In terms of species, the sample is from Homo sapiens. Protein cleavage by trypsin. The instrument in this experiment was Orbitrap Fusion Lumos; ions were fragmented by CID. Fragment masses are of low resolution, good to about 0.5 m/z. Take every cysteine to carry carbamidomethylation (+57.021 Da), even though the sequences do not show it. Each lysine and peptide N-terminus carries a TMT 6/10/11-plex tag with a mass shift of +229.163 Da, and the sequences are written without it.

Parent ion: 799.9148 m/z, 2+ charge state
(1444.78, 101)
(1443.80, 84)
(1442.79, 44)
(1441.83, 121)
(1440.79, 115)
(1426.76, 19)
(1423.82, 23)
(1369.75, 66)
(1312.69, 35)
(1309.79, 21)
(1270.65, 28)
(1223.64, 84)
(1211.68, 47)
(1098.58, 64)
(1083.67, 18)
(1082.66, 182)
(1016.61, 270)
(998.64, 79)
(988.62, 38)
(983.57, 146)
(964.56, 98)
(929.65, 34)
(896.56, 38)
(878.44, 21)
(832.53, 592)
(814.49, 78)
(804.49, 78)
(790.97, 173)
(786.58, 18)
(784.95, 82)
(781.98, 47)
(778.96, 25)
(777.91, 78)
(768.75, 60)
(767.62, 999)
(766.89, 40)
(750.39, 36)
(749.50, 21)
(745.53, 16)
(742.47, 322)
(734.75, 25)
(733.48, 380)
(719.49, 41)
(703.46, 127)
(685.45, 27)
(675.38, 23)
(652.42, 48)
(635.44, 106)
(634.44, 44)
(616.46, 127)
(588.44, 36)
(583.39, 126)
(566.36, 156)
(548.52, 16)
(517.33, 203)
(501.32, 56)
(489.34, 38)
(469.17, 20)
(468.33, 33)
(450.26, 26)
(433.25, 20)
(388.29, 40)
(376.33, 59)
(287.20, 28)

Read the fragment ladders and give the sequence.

The uncharged mass of the precursor at m/z 799.9148 (2+) is 1597.815 Da.

y ladder, read from the C-terminal end, beginning with water plus a proton (19.018):
y? 583.39: +564.37 = unidentified residues
y? 767.62: +184.23 = possibly A + L/I, or P + S
y? 896.56: +128.94 = E
y? 983.57: +87.01 = S
y? 1082.66: +99.09 = V
y? 1211.68: +129.02 = E
y? 1312.69: +101.01 = T
Between the last y ion and the whole peptide (MH+): 286.13 = G with the terminal +229.16

Starting from a proton (1.007), the b series reads from the N-terminus:
b1 287.20: +286.19 = G with the terminal +229.16
b2 388.29: +101.09 = T
b3 517.33: +129.04 = E
b4 616.46: +99.13 = V
b5 703.46: +87.00 = S
b6 832.53: +129.07 = E
b7 929.65: +97.12 = P
b8 1016.61: +86.96 = S
b? 1309.79: +293.18 = possibly H + R
Remaining mass between the last b ion and MH+ - H2O: 271.02 = possibly D + R

Together the steps give GTEVSEPS<293.18><271.02>, with each open stretch written as its mass.

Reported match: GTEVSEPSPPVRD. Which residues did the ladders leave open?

PPV weighs 293.174, for the gap of 293.18.
RD weighs 271.128, for the gap of 271.02.
Total: 1597.815 Da calculated, 1597.815 Da from the precursor.

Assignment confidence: secure, 99%
Assignments: {"583.39": "y5", "767.62": "y7", "896.56": "y8", "983.57": "y9", "1082.66": "y10", "1211.68": "y11", "1312.69": "y12", "287.20": "b1", "388.29": "b2", "517.33": "b3", "616.46": "b4", "703.46": "b5", "832.53": "b6", "929.65": "b7", "1016.61": "b8", "1309.79": "b11", "733.48": "b12^2", "468.33": "y4-H2O", "566.36": "y5-NH3", "652.42": "y6-H2O", "749.50": "y7-H2O", "750.39": "y7-NH3", "878.44": "y8-H2O", "685.45": "b5-H2O", "814.49": "b6-H2O", "998.64": "b8-H2O", "489.34": "a3", "588.44": "a4", "675.38": "a5", "804.49": "a6", "988.62": "a8", "790.97": "precursor-H2O^2", "768.75": "y7 13C", "1083.67": "y10 13C"}